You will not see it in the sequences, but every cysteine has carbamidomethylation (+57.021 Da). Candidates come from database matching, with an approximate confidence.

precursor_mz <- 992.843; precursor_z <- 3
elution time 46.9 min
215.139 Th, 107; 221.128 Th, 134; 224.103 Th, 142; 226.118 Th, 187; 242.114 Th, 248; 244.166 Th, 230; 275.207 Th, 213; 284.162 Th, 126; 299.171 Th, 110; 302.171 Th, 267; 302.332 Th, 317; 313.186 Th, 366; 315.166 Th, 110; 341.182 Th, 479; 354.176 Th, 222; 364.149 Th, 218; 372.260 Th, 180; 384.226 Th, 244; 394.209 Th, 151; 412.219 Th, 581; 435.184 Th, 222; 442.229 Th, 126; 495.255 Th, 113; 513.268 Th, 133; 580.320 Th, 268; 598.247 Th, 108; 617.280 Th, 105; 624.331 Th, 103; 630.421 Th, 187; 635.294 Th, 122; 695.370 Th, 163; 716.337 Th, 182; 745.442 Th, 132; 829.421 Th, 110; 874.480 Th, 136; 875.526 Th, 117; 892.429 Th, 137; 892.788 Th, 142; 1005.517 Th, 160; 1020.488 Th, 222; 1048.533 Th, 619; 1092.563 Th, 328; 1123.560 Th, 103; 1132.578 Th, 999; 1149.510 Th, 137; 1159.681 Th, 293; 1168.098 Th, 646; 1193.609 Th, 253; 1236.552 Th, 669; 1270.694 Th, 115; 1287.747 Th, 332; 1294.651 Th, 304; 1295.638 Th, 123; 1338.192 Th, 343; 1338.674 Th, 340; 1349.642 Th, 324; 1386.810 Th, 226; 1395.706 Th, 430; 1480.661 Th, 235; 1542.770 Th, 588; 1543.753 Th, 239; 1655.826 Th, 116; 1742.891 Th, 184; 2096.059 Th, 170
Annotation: 275.21 [y2 +KK], 630.42 [y5 +ELI], 745.44 [y6 +D], 874.48 [y7 +E], 1005.52 [y8 +M], 1092.56 [y9 +S], 1193.61 [y10 +T], 1294.65 [y11 +T], 1395.71 [y12 +T], 1542.77 [y13 +F], 1742.89 [y15 +SI], 2096.06 [y18 +PQQ], 1048.53 [y18^2], 1132.58 [y20^2 +PA], 1168.10 [y21^2 +A], 1338.19 [y25^2], 302.17 [b3 +SIT], 1123.56 [y20-H2O^2], 284.16 [b3-H2O], 624.33 [b7-H2O], 695.37 [b8-H2O], 215.14 [internal-IT], 224.10 [internal-PSG-H2O], 226.12 [internal-PQ], 242.11 [internal-PSG], 315.17 [internal-SGVA], 341.18 [internal-PSGV], 354.18 [internal-PQQ], 394.21 [internal-PAPQ], 412.22 [internal-PSGVA]
Top candidate: SITPSGVAPAPQQSIFTTTSMEDELIKK, probability 0.99
Formula: C130H214N32O45S | Theoretical neutral mass: 2975.5162 Da | Explained intensity: 55% | Cleavages seen: 15 of 27 | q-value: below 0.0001 | Measured neutral mass: 2975.507 Da | Order not fixed by the main ion series: S1-T3, P4-V7, P9-A10, P11-Q13, S14-I15, E24-I26

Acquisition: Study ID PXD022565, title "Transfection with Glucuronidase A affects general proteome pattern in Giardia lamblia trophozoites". The sample analysed here came from Giardia duodenalis assemblage B. Trophozoite pellets lysed in 8 M urea, reduced, alkylated, acetone precipitated, trypsin digested; 500 ng injected in triplicate on EASY-nLC 1000 C18 60 min gradient, Q Exactive HF, top-15 data-dependent acquisition. Conditions of this sample: strain: WBC6; material: trophozoites; genotype: wild type (untransfected); medium: modified TYI-S-33. Cleavage enzyme: trypsin. The measurements used Q Exactive HF as the mass spectrometer and HCD for fragmentation.